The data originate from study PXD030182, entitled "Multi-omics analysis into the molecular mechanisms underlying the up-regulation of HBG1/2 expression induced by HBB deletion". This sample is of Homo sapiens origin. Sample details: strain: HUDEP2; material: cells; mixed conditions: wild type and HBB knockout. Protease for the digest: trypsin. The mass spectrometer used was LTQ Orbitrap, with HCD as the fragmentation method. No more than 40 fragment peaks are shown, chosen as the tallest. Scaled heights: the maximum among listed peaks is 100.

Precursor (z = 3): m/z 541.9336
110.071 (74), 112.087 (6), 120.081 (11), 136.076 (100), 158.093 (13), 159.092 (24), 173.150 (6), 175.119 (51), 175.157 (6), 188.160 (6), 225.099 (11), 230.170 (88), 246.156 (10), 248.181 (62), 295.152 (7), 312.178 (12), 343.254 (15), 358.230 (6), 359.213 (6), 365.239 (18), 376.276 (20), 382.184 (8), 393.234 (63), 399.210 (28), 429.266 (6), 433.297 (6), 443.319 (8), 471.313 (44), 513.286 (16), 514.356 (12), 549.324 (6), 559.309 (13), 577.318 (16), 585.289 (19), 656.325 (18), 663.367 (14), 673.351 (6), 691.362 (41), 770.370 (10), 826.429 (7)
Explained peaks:
- immonium Y, 136.076
- cleaved tag, 230.170
- immonium H, 110.071
- b1+, 393.234
- y1+, 175.119
- b4+, 691.362
- y3+, 399.210
- immonium W, 159.092
- y4+, 585.289
- a1+, 365.239
- y5+, 656.325
- b3+, 577.318
- a4+, 663.367
- y1-NH3+, 158.093
- b3-H2O+, 559.309
- y2+, 312.178
- SH internal, 225.099
- y6+, 770.370
- y3-NH3+, 382.184
- y2-NH3+, 295.152
- immonium R-NH3, 112.087
- a3+, 549.324
- b4-H2O+, 673.351
Putative peptide: (+229.16)-YPSNYNAWSHR [very strong]
Calculated monoisotopic mass: 1622.7793 Da
Explained intensity: 73%
Bond coverage: 9 of 10
Organism: Homo sapiens
Measured neutral mass: 1622.779 Da
Stretches of unproven order: P2-S3